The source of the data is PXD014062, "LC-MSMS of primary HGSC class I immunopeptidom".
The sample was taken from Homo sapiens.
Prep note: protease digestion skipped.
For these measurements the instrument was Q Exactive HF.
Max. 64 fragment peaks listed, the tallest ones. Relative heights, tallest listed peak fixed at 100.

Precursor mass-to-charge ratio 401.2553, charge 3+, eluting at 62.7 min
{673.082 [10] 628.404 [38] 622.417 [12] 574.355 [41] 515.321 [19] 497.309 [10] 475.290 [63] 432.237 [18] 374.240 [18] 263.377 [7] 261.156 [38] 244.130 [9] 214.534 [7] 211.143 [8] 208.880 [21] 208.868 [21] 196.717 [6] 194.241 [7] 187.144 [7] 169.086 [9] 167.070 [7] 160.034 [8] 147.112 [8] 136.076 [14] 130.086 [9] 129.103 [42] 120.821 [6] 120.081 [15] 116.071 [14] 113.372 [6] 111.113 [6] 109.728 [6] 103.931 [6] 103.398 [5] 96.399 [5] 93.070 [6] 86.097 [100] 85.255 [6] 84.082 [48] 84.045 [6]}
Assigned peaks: immonium K-NH3 at 84.082, immonium L/I at 86.097, y1-H2O at 129.103, y1-NH3 at 130.086, y1 at 147.112, b2-NH3 at 211.143, y2-NH3 at 244.130, y2 at 261.156, y3 at 374.240, y4 at 475.290, b5-H2O at 497.309, b5 at 515.321, y5 at 574.355, b6 at 628.404
Rank 1: KVLSSLVTLNK
Probability: 99%
Lower-ranked matches: n/a
Molecular formula: C54H100N14O16; Bond coverage: 6 of 10; Residues the ladder does not order: K1-S5